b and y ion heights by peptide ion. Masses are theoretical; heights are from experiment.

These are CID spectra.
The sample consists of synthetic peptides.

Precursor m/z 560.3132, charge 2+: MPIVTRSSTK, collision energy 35
229.101 0.03 = b2+
248.160 0.02 = y2+
289.666 0.01 = y5++
335.193 0.01 = y3+
340.190 0.01 = y6++
342.185 0.24 = b3+
389.725 0.01 = y7++
393.221 0.01 = b7++
422.225 0.05 = y4+
436.737 0.01 = b8++
441.253 0.06 = b4+
446.267 0.18 = y8++
487.260 0.03 = b9++
494.793 1.00 = y9++
542.301 0.14 = b5+
578.326 0.05 = y5+
679.373 0.31 = y6+
698.402 0.05 = b6+
778.442 0.36 = y7+
785.434 0.02 = b7+
872.466 0.06 = b8+
891.526 0.23 = y8+
973.514 0.10 = b9+
988.579 0.16 = y9+

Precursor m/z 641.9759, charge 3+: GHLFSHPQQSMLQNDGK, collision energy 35
195.088 0.07 = b2+
204.134 0.03 = y2+
217.106 0.01 = y4++
228.124 0.01 = b4++
271.640 0.01 = b5++
281.135 0.01 = y5++
308.172 0.08 = b3+
319.161 0.01 = y3+
340.169 0.01 = b6++
403.197 0.01 = y7++
433.204 0.03 = y4+
446.713 0.01 = y8++
452.725 0.04 = b8++
455.240 0.02 = b4+
516.754 0.05 = b9++
542.272 0.02 = b5+
560.270 0.06 = b10++
561.263 0.05 = y5+
574.772 0.01 = y10++
623.298 0.75 = y11++
625.790 0.10 = b11++
674.347 0.08 = y6+
679.331 0.19 = b6+
682.332 0.05 = b12++
691.828 0.05 = y12++
735.344 0.08 = y13++
746.362 0.04 = b13++
776.384 0.01 = b7+
803.383 0.02 = b14++
805.387 0.05 = y7+
808.878 0.44 = y14++
860.897 0.10 = b15++
865.420 1.00 = y15++
889.407 0.02 = b16++
892.419 0.07 = y8+
904.442 0.01 = b8+
1020.478 0.07 = y9+
1032.501 0.01 = b9+
1119.533 0.01 = b10+
1148.536 0.01 = y10+
1245.589 0.05 = y11+
1250.573 0.01 = b11+

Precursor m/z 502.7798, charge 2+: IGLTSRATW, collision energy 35
171.113 0.07 = b2+
205.097 0.68 = y1+
267.145 0.01 = y4++
284.197 0.13 = b3+
306.145 0.17 = y2+
310.661 0.01 = y5++
350.211 0.01 = b7++
361.185 0.01 = y6++
377.182 0.03 = y3+
385.245 0.11 = b4+
400.735 0.11 = b8++
417.727 0.26 = y7++
446.238 0.11 = y8++
472.277 0.05 = b5+
533.283 0.07 = y4+
620.315 0.35 = y5+
628.378 0.08 = b6+
699.415 0.20 = b7+
721.363 0.56 = y6+
800.462 1.00 = b8+
834.447 0.15 = y7+
891.468 0.19 = y8+

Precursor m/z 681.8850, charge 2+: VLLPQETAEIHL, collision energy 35
213.160 0.08 = b2+
269.161 0.02 = y2+
326.244 0.07 = b3+
342.190 0.06 = y6++
382.245 0.02 = y3+
423.297 0.01 = b4+
470.740 0.01 = y8++
511.287 0.04 = y4+
519.267 1.00 = y9++
551.355 0.09 = b5+
575.809 0.51 = y10++
582.325 0.03 = y5+
616.338 0.36 = b11++
632.351 0.03 = y11++
781.445 0.01 = b7+
812.415 0.03 = y7+
852.483 0.01 = b8+
940.473 0.01 = y8+
981.525 0.02 = b9+
1037.526 0.57 = y9+
1094.609 0.01 = b10+
1150.610 0.07 = y10+
1231.668 0.02 = b11+
1263.694 0.01 = y11+

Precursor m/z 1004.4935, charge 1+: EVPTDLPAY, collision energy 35
326.171 0.01 = b3+
350.171 0.15 = y3+
427.219 0.18 = b4+
463.255 0.06 = y4+
542.246 0.01 = b5+
578.282 0.01 = y5+
655.330 0.98 = b6+
679.330 0.01 = y6+
752.383 0.02 = b7+
776.383 1.00 = y7+
823.420 0.10 = b8+
875.451 0.01 = y8+

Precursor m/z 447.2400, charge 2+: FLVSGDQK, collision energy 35
147.113 0.01 = y1+
261.160 0.50 = b2+
267.630 0.01 = y5++
275.171 0.08 = y2+
317.164 0.01 = y6++
360.228 0.15 = b3+
373.706 0.01 = y7++
390.198 0.01 = y3+
504.282 0.01 = b5+
534.252 0.35 = y5+
619.309 0.08 = b6+
633.320 1.00 = y6+
746.404 0.02 = y7+
747.367 0.02 = b7+

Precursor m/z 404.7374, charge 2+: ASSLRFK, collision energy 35
147.113 0.08 = y1+
159.076 0.19 = b2+
246.108 0.04 = b3+
258.150 0.04 = b5++
282.187 0.01 = y4++
294.181 0.11 = y2+
325.703 0.91 = y5++
331.685 0.04 = b6++
359.193 0.03 = b4+
369.219 1.00 = y6++
450.282 0.18 = y3+
515.294 0.16 = b5+
563.366 0.35 = y4+
650.398 0.81 = y5+
662.362 0.23 = b6+
737.430 0.11 = y6+

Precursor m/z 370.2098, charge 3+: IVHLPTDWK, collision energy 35
147.113 0.01 = y1+
167.100 0.01 = y2++
175.613 0.01 = b3++
213.160 0.08 = b2+
224.613 0.01 = y3++
232.155 0.05 = b4++
275.137 0.01 = y4++
280.681 0.03 = b5++
323.663 0.34 = y5++
331.205 0.07 = b6++
333.192 1.00 = y2+
350.219 0.29 = b3+
380.205 0.65 = y6++
388.719 0.67 = b7++
448.219 0.25 = y3+
448.735 0.25 = y7++
463.303 0.17 = b4+
481.758 0.04 = b8++
498.269 0.57 = y8++
549.267 0.09 = y4+
560.355 0.01 = b5+
646.320 0.18 = y5+
661.403 0.02 = b6+
759.404 0.04 = y6+
776.430 0.01 = b7+
896.462 0.01 = y7+

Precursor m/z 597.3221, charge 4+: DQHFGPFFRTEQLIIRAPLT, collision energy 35
191.079 0.01 = b3++
233.150 0.01 = y2+
244.093 0.02 = b2+
279.174 0.01 = y5++
293.124 0.01 = b5++
330.202 0.03 = y3+
335.716 0.02 = y6++
341.651 0.01 = b6++
378.182 0.01 = b9+++
381.152 0.02 = b3+
392.258 0.05 = y7++
401.239 0.03 = y4+
415.185 0.01 = b7++
448.800 0.02 = y8++
454.879 0.01 = b11+++
470.952 0.01 = y12+++
488.719 0.03 = b8++
497.565 0.10 = b12+++
512.829 0.01 = y9++
519.975 0.01 = y13+++
528.220 0.03 = b4+
557.341 0.05 = y5+
566.770 0.04 = b9++
572.955 0.12 = b14+++
577.351 0.01 = y10++
585.242 0.03 = b5+
601.349 0.01 = y15+++
610.649 0.02 = b15+++
617.294 0.01 = b10++
620.356 0.01 = y16+++
662.683 0.21 = b16+++
670.425 0.38 = y6+
681.815 0.03 = b11++
682.294 0.03 = b6+
686.362 0.32 = b17+++
705.925 0.01 = y12++
715.065 0.01 = y18+++
718.713 0.06 = b18+++
745.844 0.43 = b12++
779.459 0.01 = y13++
783.509 0.06 = y7+
802.386 1.00 = b13++
829.363 0.01 = b7+
858.928 0.14 = b14++
896.593 0.01 = y8+
915.470 0.01 = b15++
930.031 0.01 = y16++
976.431 0.01 = b8+
993.521 0.01 = b16++
1003.565 0.01 = y17++
1024.651 0.01 = y9+
1029.039 0.01 = b17++
1077.566 0.01 = b18++
1132.532 0.01 = b9+
1233.580 0.01 = b10+
1362.623 0.01 = b11+

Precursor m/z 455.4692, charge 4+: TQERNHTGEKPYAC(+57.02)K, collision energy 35
147.113 0.07 = y1+
230.114 0.11 = b2+
289.807 0.02 = b7+++
307.143 0.05 = y2+
308.814 0.01 = b8+++
318.157 0.03 = y8+++
319.652 0.28 = y5++
359.156 0.04 = b3+
378.181 1.00 = y3+
383.683 0.25 = b6++
383.699 0.25 = y6++
426.878 0.03 = b11+++
434.207 0.25 = b7++
476.731 0.31 = y8++
487.574 0.06 = y12+++
504.911 0.08 = b13+++
515.257 0.04 = b4+
527.239 0.51 = b9++
527.255 0.51 = y9++
530.588 0.29 = y13+++
541.244 0.20 = y4+
558.255 0.27 = b14+++
591.286 0.10 = b10++
595.785 0.03 = y10++
629.300 0.05 = b5+
638.297 0.18 = y5+
639.813 0.04 = b11++
721.345 0.01 = b12++
766.359 0.03 = b6+
766.392 0.03 = y6+
795.378 0.01 = y13++
895.434 0.01 = y7+
952.456 0.01 = y8+